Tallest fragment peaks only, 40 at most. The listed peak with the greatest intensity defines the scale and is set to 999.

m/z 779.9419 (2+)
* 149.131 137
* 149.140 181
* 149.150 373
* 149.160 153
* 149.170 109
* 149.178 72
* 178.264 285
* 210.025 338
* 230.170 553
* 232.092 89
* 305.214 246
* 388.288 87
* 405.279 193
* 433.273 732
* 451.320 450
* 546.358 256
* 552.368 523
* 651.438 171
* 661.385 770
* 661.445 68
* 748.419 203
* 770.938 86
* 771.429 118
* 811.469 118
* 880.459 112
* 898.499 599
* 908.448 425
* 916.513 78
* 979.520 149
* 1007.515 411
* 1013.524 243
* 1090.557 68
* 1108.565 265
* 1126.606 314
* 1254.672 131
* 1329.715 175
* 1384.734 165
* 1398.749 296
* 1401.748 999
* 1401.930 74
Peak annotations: [(661.39, "b3"), (433.27, "b1"), (898.50, "y5"), (552.37, "y2"), (451.32, "y1"), (908.45, "b5"), (1007.52, "b6"), (1126.61, "y7"), (1108.57, "b7"), (546.36, "b2"), (305.21, "intact tag"), (1013.52, "y6"), (748.42, "b4"), (405.28, "a1"), (651.44, "y3"), (979.52, "a6"), (771.43, "p-NH3^2"), (811.47, "y4"), (880.46, "a5"), (770.94, "p-H2O^2"), (1090.56, "b7-H2O")]
Rank 1: [TMTpro]-QLDSC[Carbamidomethyl]VTK[TMTpro], probability 99%
Protein: Protein FAM136A (Fam136a, Q9CR98); Position in protein: 106-113; Organism: Mus musculus; Observed mass: 1557.869 Da; Residues the ladder does not order: none

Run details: In terms of species, the sample is from Mus musculus. The peptides come from proteins digested with trypsin. Spectra were acquired by HCD fragmentation; the instrument was Orbitrap Fusion Lumos.